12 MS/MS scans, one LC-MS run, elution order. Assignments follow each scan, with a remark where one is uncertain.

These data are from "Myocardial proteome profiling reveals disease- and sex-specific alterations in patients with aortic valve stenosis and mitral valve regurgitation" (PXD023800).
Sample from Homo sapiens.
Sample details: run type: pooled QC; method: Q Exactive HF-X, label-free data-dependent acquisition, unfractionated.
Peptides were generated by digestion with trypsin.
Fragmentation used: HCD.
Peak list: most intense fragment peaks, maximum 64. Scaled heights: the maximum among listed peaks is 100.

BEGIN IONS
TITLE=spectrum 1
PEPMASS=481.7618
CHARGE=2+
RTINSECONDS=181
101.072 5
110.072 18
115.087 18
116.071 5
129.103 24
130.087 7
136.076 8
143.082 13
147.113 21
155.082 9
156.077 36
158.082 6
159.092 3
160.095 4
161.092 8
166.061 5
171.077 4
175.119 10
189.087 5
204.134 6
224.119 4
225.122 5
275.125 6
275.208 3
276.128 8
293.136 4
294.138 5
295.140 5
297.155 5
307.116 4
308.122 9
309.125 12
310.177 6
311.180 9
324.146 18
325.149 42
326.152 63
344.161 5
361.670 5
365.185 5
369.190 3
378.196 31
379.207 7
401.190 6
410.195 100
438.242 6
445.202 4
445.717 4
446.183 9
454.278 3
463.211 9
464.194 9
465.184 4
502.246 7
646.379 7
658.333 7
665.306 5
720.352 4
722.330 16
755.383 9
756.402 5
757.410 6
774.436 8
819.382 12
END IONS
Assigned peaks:
| m/z | ion |
|---|---|
| 129.103 | y1-H2O |
| 147.113 | y1 |
| 161.092 | a2 |
| 774.436 | y6 |
| 379.207 | y6-NH3++ |
| 646.379 | y5 |
| 130.087 | y1-NH3 |
| 757.410 | y6-NH3 |
| 438.242 | y7++ |
| 189.087 | b2 |
| 101.072 | immonium Q |
| 171.077 | b2-H2O |
| 275.208 | y2 |
Proposed peptide: STQEEIKK (0.90)
Error: +1.1 ppm | Protein's organism: Homo sapiens | Peptide ends: one end was not made by the enzyme

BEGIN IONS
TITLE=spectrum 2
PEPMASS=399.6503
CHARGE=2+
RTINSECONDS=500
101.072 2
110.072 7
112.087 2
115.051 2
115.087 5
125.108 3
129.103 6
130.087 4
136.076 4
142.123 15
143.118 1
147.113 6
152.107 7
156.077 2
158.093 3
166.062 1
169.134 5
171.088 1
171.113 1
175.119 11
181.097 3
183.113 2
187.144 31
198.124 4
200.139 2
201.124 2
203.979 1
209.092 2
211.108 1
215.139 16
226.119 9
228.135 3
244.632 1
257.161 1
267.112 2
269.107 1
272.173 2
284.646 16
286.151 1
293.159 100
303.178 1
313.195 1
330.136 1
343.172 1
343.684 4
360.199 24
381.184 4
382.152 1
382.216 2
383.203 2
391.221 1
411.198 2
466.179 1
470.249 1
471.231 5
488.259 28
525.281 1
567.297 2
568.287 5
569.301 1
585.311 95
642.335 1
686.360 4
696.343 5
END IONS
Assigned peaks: no assignments
Proposed peptide: unknown

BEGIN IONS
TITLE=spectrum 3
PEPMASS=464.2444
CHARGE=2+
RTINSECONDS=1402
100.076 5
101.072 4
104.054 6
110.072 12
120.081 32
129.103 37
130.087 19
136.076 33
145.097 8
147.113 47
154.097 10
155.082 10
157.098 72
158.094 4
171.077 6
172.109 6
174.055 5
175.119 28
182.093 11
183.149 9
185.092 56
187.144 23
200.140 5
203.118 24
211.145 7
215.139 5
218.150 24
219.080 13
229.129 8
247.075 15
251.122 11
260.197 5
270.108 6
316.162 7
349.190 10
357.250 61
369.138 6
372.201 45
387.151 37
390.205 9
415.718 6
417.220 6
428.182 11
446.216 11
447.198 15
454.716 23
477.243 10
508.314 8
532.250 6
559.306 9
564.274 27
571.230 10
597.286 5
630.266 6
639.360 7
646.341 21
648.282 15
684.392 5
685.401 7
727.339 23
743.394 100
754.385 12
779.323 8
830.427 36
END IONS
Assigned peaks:
| m/z | ion |
|---|---|
| 743.394 | y7 |
| 157.098 | a2 |
| 357.250 | y3 |
| 185.092 | b2 |
| 147.113 | y1 |
| 372.201 | y7++ |
| 387.151 | internal-PSSD |
| 129.103 | y1-H2O |
| 830.427 | y8 |
| 646.341 | y6 |
| 130.087 | y1-NH3 |
| 571.230 | b6 |
| 183.149 | internal-PI-CO |
| 559.306 | y5 |
| 211.145 | internal-PI |
| 415.718 | y8++ |
| 597.286 | internal-PSSDPI |
| 260.197 | y2 |
Proposed peptide: PSPSSDPIK (0.99)
Error: +3.6 ppm | Protein's organism: Homo sapiens

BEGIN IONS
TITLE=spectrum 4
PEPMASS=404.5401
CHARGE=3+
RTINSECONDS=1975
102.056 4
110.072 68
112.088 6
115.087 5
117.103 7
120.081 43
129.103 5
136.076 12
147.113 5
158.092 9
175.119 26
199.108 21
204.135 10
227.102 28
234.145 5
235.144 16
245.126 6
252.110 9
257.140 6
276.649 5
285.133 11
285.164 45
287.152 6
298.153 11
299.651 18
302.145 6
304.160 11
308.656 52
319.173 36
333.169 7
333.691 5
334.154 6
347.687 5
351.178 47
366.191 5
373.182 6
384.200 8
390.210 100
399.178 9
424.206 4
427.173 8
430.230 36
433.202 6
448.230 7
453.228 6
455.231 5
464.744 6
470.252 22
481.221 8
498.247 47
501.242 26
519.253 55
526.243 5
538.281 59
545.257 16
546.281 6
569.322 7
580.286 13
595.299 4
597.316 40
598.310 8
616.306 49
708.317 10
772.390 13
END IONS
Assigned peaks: no assignments
Proposed peptide: not identified

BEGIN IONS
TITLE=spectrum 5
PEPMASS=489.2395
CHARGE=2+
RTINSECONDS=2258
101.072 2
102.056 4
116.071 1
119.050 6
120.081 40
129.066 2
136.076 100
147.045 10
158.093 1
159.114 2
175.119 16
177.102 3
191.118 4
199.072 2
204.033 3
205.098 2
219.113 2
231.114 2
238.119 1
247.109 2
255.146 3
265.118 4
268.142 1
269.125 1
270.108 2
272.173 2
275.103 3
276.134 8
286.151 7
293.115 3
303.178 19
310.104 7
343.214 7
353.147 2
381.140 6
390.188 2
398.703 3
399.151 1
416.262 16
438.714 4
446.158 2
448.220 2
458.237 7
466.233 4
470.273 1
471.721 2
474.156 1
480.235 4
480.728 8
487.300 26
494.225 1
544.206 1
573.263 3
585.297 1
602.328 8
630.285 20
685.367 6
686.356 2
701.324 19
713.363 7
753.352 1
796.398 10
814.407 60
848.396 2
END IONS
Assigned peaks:
| m/z | ion |
|---|---|
| 136.076 | immonium Y |
| 814.407 | y7 |
| 487.300 | y4 |
| 303.178 | y2 |
| 416.262 | y3 |
| 175.119 | y1 |
| 796.398 | y7-H2O |
| 480.728 | parent-NH3++ |
| 602.328 | y5 |
| 286.151 | y2-NH3 |
| 685.367 | y6 |
| 102.056 | immonium E |
| 265.118 | a2 |
| 480.235 | parent-H2O++ |
| 275.103 | b2-H2O |
| 398.703 | y7-H2O++ |
| 293.115 | b2 |
| 101.072 | immonium Q |
| 199.072 | internal-T(-h2o)D |
| 270.108 | internal-T(-h2o)DA |
| 158.093 | y1-NH3 |
| 470.273 | y4-NH3 |
| 585.297 | y5-NH3 |
| 544.206 | b5-H2O |
| 399.151 | internal-ET(-h2o)DA |
Proposed peptide: YET(-h2o)DAIQR (0.60) or YE(-h2o)TDAIQR (0.30)

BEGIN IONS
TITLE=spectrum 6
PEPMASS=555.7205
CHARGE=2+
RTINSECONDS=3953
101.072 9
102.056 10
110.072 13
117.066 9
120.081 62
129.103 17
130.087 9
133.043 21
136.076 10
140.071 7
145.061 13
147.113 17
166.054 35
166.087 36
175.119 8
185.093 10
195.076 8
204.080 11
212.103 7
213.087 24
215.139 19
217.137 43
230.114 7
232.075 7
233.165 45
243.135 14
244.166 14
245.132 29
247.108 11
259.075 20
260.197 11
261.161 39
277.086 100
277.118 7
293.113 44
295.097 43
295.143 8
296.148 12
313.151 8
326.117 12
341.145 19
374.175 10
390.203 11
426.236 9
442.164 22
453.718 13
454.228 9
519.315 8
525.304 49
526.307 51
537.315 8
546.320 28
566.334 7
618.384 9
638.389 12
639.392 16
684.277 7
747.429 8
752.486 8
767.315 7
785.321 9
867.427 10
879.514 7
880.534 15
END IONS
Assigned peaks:
| m/z | ion |
|---|---|
| 120.081 | immonium F |
| 166.087 | y1 |
| 133.043 | immonium C(cam) |
| 110.072 | immonium H |
| 145.061 | b2 |
| 326.117 | y2 |
| 102.056 | immonium E |
| 117.066 | a2 |
| 785.321 | b7 |
| 767.315 | b7-H2O |
| 684.277 | b6 |
Proposed peptide: GSSWHETC(cam)F (0.65) or anything else (0.35)

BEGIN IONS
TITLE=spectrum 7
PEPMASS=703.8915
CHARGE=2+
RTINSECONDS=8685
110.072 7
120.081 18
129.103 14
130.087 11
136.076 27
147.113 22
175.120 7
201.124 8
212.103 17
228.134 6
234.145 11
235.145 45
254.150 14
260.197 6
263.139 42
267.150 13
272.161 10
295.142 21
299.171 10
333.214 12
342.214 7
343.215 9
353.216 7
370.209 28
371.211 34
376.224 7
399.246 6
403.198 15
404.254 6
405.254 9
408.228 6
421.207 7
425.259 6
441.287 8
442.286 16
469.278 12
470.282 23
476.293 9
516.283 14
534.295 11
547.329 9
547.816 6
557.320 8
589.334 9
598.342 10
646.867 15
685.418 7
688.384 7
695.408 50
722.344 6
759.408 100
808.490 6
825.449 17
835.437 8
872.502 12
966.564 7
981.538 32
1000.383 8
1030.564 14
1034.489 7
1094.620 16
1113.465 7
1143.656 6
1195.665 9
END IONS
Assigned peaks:
| m/z | ion |
|---|---|
| 981.538 | y9 |
| 147.113 | y1 |
| 295.142 | b3-H2O |
| 212.103 | b2 |
| 825.449 | y7 |
| 1094.620 | y10 |
| 646.867 | y12++ |
| 129.103 | y1-H2O |
| 254.150 | internal-TLG-H2O |
| 130.087 | y1-NH3 |
| 272.161 | internal-TLG |
| 598.342 | y11++ |
| 1195.665 | y11 |
| 589.334 | y11-H2O++ |
| 1034.489 | b10 |
| 688.384 | y6 |
| 110.072 | immonium H |
| 547.816 | y10++ |
| 260.197 | y2 |
| 408.228 | b4-H2O |
Proposed peptide: NPTLGVHEADLLK (0.90)
Error: +8.5 ppm | Protein's organism: Homo sapiens | Peptide ends: one end was not made by the enzyme

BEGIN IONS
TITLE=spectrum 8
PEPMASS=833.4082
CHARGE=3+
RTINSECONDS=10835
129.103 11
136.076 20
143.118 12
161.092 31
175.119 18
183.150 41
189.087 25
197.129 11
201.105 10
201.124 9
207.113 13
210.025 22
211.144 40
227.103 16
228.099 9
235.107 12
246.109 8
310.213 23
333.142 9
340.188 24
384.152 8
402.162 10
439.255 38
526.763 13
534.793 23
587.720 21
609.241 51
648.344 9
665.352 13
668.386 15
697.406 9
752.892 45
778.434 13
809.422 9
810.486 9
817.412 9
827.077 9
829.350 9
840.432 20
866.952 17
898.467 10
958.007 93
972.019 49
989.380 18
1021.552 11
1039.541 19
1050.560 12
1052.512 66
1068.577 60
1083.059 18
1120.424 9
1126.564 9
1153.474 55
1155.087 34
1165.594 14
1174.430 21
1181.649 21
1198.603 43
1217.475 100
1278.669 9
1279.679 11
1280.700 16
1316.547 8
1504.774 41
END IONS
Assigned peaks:
| m/z | ion |
|---|---|
| 1217.475 | y9 |
| 1068.577 | b10 |
| 1153.474 | y9-CH4SO |
| 609.241 | y9++ |
| 340.188 | b6-NH3++ |
| 310.213 | internal-IVP |
| 534.793 | b10++ |
| 1181.649 | b11 |
| 136.076 | immonium Y |
| 175.119 | y1 |
| 989.380 | y7 |
| 1050.560 | b10-H2O |
| 898.467 | b8 |
| 1120.424 | y8 |
| 809.422 | b7-H2O |
| 829.350 | y6 |
| 1316.547 | y10 |
Proposed peptide: EEIKPVMALGIVPMC(cam)SYQM(ox)ER at M+1 (0.90)
Protein's organism: Homo sapiens

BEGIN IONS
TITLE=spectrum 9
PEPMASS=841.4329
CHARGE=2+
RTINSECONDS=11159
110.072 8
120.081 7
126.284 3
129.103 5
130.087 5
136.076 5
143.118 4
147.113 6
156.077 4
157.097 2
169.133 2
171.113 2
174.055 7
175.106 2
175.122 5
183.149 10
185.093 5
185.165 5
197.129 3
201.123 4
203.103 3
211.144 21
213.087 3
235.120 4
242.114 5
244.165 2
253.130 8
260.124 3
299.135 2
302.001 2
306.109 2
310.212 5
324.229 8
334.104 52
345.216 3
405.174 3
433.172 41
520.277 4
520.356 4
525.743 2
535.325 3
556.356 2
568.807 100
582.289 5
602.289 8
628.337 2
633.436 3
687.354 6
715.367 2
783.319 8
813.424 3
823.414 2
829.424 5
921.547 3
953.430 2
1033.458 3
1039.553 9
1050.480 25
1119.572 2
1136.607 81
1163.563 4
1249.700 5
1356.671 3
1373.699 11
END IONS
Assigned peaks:
| m/z | ion |
|---|---|
| 568.807 | y10++ |
| 1136.607 | y10 |
| 334.104 | b2 |
| 433.172 | b3 |
| 211.144 | internal-IP |
| 183.149 | internal-IP-CO |
| 1039.553 | y9 |
| 602.289 | y5 |
| 310.212 | internal-VIP |
| 1249.700 | y11 |
| 829.424 | y7 |
| 175.122 | y1 |
| 520.277 | y9++ |
| 405.174 | a3 |
| 535.325 | internal-PPINL |
| 715.367 | y6 |
| 1119.572 | y10-NH3 |
| 306.109 | a2 |
Proposed peptide: DW(diox)VIPPINLPENSR (0.90)
Error: +2.4 ppm | Protein's organism: Homo sapiens

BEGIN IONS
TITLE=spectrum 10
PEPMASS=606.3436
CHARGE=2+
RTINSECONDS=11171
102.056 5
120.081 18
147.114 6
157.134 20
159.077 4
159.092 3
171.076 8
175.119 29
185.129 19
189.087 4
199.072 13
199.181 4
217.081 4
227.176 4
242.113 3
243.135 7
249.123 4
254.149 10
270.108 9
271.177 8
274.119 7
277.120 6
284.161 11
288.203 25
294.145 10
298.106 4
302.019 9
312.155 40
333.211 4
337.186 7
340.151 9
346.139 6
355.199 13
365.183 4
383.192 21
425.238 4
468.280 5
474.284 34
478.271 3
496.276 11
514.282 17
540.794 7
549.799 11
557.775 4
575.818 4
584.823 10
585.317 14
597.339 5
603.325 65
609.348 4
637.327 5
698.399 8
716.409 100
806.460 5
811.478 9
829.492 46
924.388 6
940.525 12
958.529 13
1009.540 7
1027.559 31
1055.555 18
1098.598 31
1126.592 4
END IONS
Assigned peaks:
| m/z | ion |
|---|---|
| 716.409 | y5 |
| 603.325 | y4 |
| 829.492 | y6 |
| 312.155 | internal-S(-h2o)EL |
| 474.284 | y3 |
| 1027.559 | y8 |
| 1098.598 | y9 |
| 175.119 | y1 |
| 288.203 | y2 |
| 383.192 | b4 |
| 157.134 | a2 |
| 185.129 | b2 |
| 514.282 | y8++ |
| 585.317 | y4-H2O |
| 355.199 | a4 |
| 199.072 | internal-S(-h2o)E |
| 958.529 | y7 |
| 940.525 | y7-H2O |
| 549.799 | y9++ |
| 496.276 | b5 |
| 254.149 | b3 |
| 294.145 | internal-S(-h2o)EL-H2O |
| 270.108 | internal-AS(-h2o)E |
| 811.478 | y6-H2O |
| 698.399 | y5-H2O |
| 171.076 | internal-S(-h2o)E-CO |
| 271.177 | y2-NH3 |
| 540.794 | y9-H2O++ |
| 1009.540 | y8-H2O |
| 243.135 | internal-EL |
| 468.280 | a5 |
| 102.056 | immonium E |
| 597.339 | parent-H2O++ |
| 365.183 | b4-H2O |
| 199.181 | internal-LL-CO |
| 425.238 | internal-S(-h2o)ELL |
| 227.176 | internal-LL |
| 478.271 | b5-H2O |
| 159.092 | immonium W |
Proposed peptide: LAS(-h2o)ELLEWIR (0.75) or LASE(-h2o)LLEWIR (0.15)

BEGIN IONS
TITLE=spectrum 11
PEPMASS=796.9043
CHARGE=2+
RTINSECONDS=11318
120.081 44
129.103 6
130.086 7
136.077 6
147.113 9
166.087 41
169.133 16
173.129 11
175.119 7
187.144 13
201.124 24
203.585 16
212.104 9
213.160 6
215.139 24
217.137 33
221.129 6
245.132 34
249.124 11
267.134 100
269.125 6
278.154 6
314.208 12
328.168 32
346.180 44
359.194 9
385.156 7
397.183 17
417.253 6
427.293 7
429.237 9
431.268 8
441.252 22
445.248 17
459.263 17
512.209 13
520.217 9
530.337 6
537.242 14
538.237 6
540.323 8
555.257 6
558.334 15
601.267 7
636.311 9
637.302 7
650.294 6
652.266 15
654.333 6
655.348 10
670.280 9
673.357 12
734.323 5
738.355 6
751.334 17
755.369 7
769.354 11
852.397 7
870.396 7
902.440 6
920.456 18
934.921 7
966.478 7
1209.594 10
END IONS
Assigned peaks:
| m/z | ion |
|---|---|
| 267.134 | y2 |
| 346.180 | b3 |
| 120.081 | immonium F |
| 166.087 | y1 |
| 245.132 | b2 |
| 217.137 | a2 |
| 328.168 | b3-H2O |
| 215.139 | internal-TL |
| 201.124 | internal-TV |
| 441.252 | b4-H2O |
| 920.456 | y9 |
| 445.248 | internal-MTLV |
| 397.183 | internal-PNGQ |
| 459.263 | b4 |
| 558.334 | b5 |
| 187.144 | internal-TL-CO |
| 314.208 | internal-TLV |
| 673.357 | b6 |
| 249.124 | y2-H2O |
| 173.129 | internal-TV-CO |
| 655.348 | b6-H2O |
| 1209.594 | b12-H2O |
| 429.237 | internal-TLVD |
| 359.194 | internal-GTVT |
| 212.104 | internal-PN |
| 540.323 | b5-H2O |
| 431.268 | a4 |
| 269.125 | internal-PNG |
| 555.257 | internal-PNGQGT |
| 530.337 | a5 |
| 213.160 | internal-LV |
| 902.440 | y9-H2O |
Proposed peptide: IMTLVDPNGQGTVTF (0.99)
Error: +1.5 ppm | Protein's organism: Homo sapiens | Peptide ends: one end was not made by the enzyme

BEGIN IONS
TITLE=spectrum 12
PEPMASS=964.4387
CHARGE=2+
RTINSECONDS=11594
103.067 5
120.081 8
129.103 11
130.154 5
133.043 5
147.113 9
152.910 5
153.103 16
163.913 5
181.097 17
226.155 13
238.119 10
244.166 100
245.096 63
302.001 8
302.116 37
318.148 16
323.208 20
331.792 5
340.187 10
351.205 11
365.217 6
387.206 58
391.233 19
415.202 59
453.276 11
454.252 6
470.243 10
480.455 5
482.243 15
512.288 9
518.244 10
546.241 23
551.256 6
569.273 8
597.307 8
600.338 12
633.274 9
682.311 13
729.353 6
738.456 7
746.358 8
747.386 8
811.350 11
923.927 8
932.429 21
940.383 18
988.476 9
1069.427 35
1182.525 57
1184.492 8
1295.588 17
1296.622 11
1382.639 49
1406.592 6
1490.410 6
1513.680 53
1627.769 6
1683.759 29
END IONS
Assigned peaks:
| m/z | ion |
|---|---|
| 244.166 | y2 |
| 245.096 | b2 |
| 415.202 | b4 |
| 387.206 | a4 |
| 1182.525 | y9 |
| 1513.680 | y12 |
| 1382.639 | y11 |
| 302.116 | b3 |
| 1069.427 | y8 |
| 1683.759 | y14 |
| 546.241 | b5 |
| 391.233 | y3 |
| 940.383 | y7 |
| 1295.588 | y10 |
| 181.097 | b2-CH4SO |
| 318.148 | internal-M(ox)GI |
| 482.243 | b5-CH4SO |
| 682.311 | y5 |
| 226.155 | y2-H2O |
| 351.205 | b4-CH4SO |
| 129.103 | y1-H2O |
| 811.350 | y6 |
| 518.244 | a5 |
| 238.119 | b3-CH4SO |
| 988.476 | b9 |
| 147.113 | y1 |
| 633.274 | b6 |
| 120.081 | immonium F |
| 569.273 | b6-CH4SO |
| 746.358 | b7 |
| 1406.592 | b12 |
| 133.043 | immonium C(cam) |
Proposed peptide: PM(ox)GIMSILEEEC(cam)MFPK (0.75) or P(ox)MGIMSILEEEC(cam)MFPK (0.25)